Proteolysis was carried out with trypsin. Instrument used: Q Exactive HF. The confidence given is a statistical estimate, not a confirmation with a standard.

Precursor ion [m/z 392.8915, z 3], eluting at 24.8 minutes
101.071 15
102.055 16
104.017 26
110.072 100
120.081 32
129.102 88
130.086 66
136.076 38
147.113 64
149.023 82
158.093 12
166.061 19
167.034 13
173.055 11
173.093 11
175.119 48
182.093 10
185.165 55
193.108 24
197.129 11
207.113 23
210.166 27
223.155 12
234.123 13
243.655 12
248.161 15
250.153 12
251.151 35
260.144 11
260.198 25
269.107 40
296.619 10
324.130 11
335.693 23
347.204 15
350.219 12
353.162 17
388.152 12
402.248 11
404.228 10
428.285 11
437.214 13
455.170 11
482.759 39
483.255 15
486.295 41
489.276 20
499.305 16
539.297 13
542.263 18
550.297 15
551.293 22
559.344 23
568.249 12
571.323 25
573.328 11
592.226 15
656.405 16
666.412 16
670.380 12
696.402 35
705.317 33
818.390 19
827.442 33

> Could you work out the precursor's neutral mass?
Multiplying (m/z − 1.00728) by 3 gives a neutral mass of 1175.653 Da.

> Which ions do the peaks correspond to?
y(1): 147.113
y(2): 260.198
y(5): 559.344
y(6): 696.402
y(7): 827.442
y(8)^2: 482.759
y(9)^2: 539.297
b(3): 350.219
y(1)-H2O: 129.102
y(1)-NH3: 130.086
a(2): 185.165
internal-HGE: 324.130
internal-HGEL: 437.214
internal-MHGE: 455.170
E immonium: 102.055
H immonium: 110.072

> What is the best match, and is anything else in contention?
VLHMHGELLK (98%)

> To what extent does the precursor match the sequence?
The calculated m/z comes out at 392.8901, for an error of +3.5 ppm.

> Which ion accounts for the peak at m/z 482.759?
m/z 482.759 is assigned as y(8)^2, that is, the last 8 residues (HMHGELLK), charge 2+.

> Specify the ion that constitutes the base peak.
m/z 110.072 is due to H immonium, that is, the immonium ion of histidine.

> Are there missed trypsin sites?
It has none.